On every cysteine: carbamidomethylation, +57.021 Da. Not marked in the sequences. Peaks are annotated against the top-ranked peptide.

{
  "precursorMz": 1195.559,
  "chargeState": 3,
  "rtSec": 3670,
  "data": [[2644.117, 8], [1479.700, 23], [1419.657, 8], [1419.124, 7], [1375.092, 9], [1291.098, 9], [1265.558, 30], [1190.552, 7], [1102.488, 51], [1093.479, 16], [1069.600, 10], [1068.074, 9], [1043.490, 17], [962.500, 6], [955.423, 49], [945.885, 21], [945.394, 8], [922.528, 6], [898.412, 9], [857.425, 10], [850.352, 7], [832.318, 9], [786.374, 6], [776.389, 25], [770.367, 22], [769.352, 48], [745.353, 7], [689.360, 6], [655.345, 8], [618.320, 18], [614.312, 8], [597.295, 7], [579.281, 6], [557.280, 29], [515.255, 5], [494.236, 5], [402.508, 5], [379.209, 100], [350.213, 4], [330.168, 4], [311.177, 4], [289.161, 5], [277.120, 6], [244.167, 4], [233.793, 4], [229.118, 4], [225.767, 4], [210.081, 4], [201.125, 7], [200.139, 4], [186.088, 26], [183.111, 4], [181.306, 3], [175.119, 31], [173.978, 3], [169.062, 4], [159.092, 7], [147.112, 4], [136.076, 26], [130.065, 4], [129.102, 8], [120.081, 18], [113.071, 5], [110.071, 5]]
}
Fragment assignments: y1 +R = 175.119, y5 = 557.280, y7 +PD = 769.352, y8 +E = 898.412, y9 +G = 955.423, y10 +F = 1102.488, y11 +Y = 1265.558, y13 +TL = 1479.700, int(IDT) = 330.168, immonium H = 110.071, immonium F = 120.081, immonium Y = 136.076, immonium W = 159.092
First choice: [Acetyl]-ANIDTVMAWFTEEDLDLVTLYFGEPDSTGHR
Confidence: fairly high
Competing matches: -
PTMs: acetylation on the N-terminus
Calculated monoisotopic mass: 3583.6453 Da
Explained intensity: 39%
Protein: Ectonucleotide pyrophosphatase/phosphodiesterase family member 7 (ENPP7, Q6UWV6)
Location: 174-204
Organism: Homo sapiens
Neutral mass: 3583.655 Da

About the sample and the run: Derived from Homo sapiens. Proteins were proteolysed with trypsin. How were the ions fragmented? By HCD.